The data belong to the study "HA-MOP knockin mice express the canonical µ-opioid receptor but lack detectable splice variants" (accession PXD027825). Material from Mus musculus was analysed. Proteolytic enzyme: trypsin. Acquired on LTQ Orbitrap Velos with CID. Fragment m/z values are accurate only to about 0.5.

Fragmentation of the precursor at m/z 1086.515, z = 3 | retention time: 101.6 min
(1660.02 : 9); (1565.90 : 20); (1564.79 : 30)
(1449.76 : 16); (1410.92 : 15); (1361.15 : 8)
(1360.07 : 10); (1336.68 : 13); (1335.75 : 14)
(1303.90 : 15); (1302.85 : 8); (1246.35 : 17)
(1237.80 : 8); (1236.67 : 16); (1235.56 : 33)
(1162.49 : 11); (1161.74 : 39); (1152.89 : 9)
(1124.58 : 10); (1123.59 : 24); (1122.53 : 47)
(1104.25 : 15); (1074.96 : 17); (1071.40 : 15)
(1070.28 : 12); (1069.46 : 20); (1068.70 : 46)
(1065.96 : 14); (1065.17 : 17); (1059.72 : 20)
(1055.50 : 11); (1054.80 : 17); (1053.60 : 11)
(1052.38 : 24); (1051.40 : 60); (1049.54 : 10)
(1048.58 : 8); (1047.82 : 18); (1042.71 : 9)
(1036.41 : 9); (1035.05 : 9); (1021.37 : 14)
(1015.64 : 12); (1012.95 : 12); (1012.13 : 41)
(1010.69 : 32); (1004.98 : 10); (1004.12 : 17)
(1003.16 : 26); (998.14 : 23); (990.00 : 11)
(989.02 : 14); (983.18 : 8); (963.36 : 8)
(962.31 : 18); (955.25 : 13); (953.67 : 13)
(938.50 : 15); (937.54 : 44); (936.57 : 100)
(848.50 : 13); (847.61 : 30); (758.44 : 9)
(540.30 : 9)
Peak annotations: y8+ at 936.57; y9+ at 1051.40; y10+ at 1122.53; b19++ at 1068.70; y8+ M+1 at 937.54; b18++ at 1012.13; b21++ at 1161.74; y11+ at 1235.56; y27+++ at 1010.69; b14+ at 1564.79; y15++ at 847.61; b18-H2O++ at 1003.16; y10+ M+1 at 1123.59; y9+ M+1 at 1052.38; b14+ M+1 at 1565.90; b19-H2O++ at 1059.72; y17++ or b17++ at 962.31; y11+ M+1 at 1236.67; b13+ at 1449.76; b20++ at 1104.25; b12+ at 1335.75; b12+ M+1 at 1336.68; b5+ at 540.30
Top candidate: IDPLTLDGLHM(+15.99)LNDPDM(+15.99)VLADPATEDTFR
Confidence in the match: 0.90
Other candidates: none found
Calculated monoisotopic mass: 3256.5268 Da
Share of listed intensity explained: 59%
Bonds covered: 9 of 28
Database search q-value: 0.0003
Precursor neutral mass: 3256.523 Da
Residues the ladder does not order: I1-D2, P3-T5, L6-L12, P15-V18, P22-R29